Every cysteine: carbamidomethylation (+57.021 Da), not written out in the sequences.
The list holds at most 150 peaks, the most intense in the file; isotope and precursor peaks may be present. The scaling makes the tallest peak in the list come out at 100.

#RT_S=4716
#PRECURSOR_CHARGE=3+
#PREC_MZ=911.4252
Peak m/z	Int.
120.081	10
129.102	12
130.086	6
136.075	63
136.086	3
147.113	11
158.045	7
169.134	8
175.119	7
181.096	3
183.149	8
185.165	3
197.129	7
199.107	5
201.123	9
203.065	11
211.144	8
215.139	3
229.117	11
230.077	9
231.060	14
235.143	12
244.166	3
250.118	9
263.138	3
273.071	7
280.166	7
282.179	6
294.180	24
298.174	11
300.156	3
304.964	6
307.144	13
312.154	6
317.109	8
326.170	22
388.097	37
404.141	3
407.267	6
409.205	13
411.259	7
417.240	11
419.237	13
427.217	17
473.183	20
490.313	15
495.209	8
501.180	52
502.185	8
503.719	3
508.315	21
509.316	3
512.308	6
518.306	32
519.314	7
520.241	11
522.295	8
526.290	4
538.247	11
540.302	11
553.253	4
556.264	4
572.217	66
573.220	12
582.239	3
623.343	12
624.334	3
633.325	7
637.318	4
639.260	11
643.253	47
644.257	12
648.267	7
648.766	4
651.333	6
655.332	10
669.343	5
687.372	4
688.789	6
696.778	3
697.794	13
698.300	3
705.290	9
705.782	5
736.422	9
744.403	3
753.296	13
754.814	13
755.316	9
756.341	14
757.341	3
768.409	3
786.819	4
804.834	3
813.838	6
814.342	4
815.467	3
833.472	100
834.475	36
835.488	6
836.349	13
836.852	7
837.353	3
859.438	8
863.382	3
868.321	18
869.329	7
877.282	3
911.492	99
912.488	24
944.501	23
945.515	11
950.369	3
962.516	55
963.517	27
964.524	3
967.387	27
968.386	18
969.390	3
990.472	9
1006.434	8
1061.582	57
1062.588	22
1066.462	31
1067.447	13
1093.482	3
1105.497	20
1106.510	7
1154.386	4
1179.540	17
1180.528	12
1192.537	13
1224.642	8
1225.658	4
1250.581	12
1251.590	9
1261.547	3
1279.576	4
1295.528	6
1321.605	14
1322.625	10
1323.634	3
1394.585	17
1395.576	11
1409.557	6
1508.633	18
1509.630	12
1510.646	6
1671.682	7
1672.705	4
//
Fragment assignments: 147.11 is y(1)+; 294.18 is y(2)+; 407.27 is y(3)+; 508.32 is y(4)+; 623.34 is y(5)+; 736.42 is y(6)+; 833.47 is y(7)+; 417.24 is y(7)++; 962.52 is y(8)+; 1061.58 is y(9)+; 1224.64 is y(10)+; 197.13 is b(2)+; 518.31 is b(5)+; 744.40 is b(7)+; 859.44 is b(8)+; 990.47 is b(9)+; 1105.50 is b(10)+; 553.25 is b(10)++; 1192.54 is b(11)+; 1279.58 is b(12)+; 1394.59 is b(13)+; 697.79 is b(13)++; 1508.63 is b(14)+; 754.81 is b(14)++; 1671.68 is b(15)+; 836.35 is b(15)++; 129.10 is y(1)-H2O+; 130.09 is y(1)-NH3+; 815.47 is y(7)-H2O+; 944.50 is y(8)-H2O+; 522.30 is y(9)-H2O++; 863.38 is y(15)-NH3++; 1261.55 is b(12)-H2O+; 688.79 is b(13)-H2O++; 169.13 is a(2)+; 490.31 is a(5)+; 183.15 is PL-CO internal; 201.12 is VE-CO internal; 203.07 is DS internal; 211.14 is PL internal; 215.14 is TI internal; 229.12 is VE internal; 230.08 is DN internal; 235.14 is YV-CO internal; 263.14 is YV internal; 282.18 is PLA internal; 317.11 is SDN internal; 326.17 is VEP internal; 404.14 is SSDN internal; 419.24 is PLAH internal; 427.22 is PLDT internal; 540.30 is PLDTI internal; 687.37 is PLDTIF internal; 120.08 is Imm-F; 136.08 is Imm-Y; 509.32 is y(4)+ M+1; 519.31 is b(5)+ M+1; 698.30 is b(13)++ M+1; 755.32 is b(14)++ M+1; 834.48 is y(7)+ M+1; 836.85 is b(15)++ M+1; 837.35 is b(15)++ M+2; 963.52 is y(8)+ M+1; 964.52 is y(8)+ M+2; 1062.59 is y(9)+ M+1; 1106.51 is b(10)+ M+1; 1395.58 is b(13)+ M+1; 1509.63 is b(14)+ M+1; 1510.65 is b(14)+ M+2
What it could be:
  VPLAHPEDMDSSDNYVEPLDTIFK: 0.99
Modified residues: none; Molecular formula: C121H182N28O42S; Calculated mass: 2731.2687 Da; Precursor mass error: -5.5 ppm; Protein: Rho GTPase-activating protein 5 (Arhgap5, P97393); Protein positions: 1077-1100; Taxon: Mus musculus; Order not shown by the fragments: V1-P2, L3-H5, P6-E7

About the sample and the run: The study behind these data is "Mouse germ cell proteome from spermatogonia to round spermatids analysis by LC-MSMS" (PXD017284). The material is from Mus musculus. Protease for the digest: trypsin. Setup: Q Exactive HF, HCD.